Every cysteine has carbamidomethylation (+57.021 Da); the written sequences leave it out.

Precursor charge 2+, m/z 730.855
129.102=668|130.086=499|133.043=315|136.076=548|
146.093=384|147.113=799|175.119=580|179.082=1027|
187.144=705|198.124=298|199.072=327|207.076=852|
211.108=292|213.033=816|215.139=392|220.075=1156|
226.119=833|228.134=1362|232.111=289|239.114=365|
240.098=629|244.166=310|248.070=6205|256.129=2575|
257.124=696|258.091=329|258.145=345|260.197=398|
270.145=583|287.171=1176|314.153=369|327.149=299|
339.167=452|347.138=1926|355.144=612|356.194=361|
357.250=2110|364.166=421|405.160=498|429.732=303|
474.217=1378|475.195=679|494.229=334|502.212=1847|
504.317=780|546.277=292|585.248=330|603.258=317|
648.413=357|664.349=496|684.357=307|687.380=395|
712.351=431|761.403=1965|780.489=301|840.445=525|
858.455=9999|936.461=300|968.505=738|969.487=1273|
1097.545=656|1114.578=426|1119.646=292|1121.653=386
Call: SCVQQPPCFPLK
Match confidence: 99%
Modified residues: only the fixed ones | Formula: C64H101N17O18S2 | Explained intensity: 67% | Backbone bonds with an ion: 10 of 11 | From protein: Myeloperoxidase (MPO, P05164) | Position in protein: 284-295
Ions assigned: y1-H2O at 129.102, y1-NH3 at 130.086, imm C(cam) at 133.043, y1 at 147.113, internal QP-CO at 198.124, a2 at 220.075, internal QP at 226.119, internal VQ at 228.134, b2 at 248.070, internal QQ at 257.124, internal PC at 258.091, y2 at 260.197, b3 at 347.138, internal PPC at 355.144, internal VQQ at 356.194, y3 at 357.250, internal PCF at 405.160, y7(2+) at 429.732, b4 at 475.195, internal PPCF at 502.212, y4 at 504.317, b5-H2O at 585.248, b5 at 603.258, y5 at 664.349, internal PPCFPL at 712.351, y6 at 761.403, y7 at 858.455, y8-NH3 at 969.487, y9-NH3 at 1097.545, y9 at 1114.578

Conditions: Sample source (organism): Homo sapiens. Conditions of this sample: clinical group: histologically normal; time: adult; material: monocytes; extract: basic reversed-phase peptide fractionation; method: basic reversed-phase fractionation, LTQ Orbitrap Elite; fraction: 12. Fragmentation was done with HCD.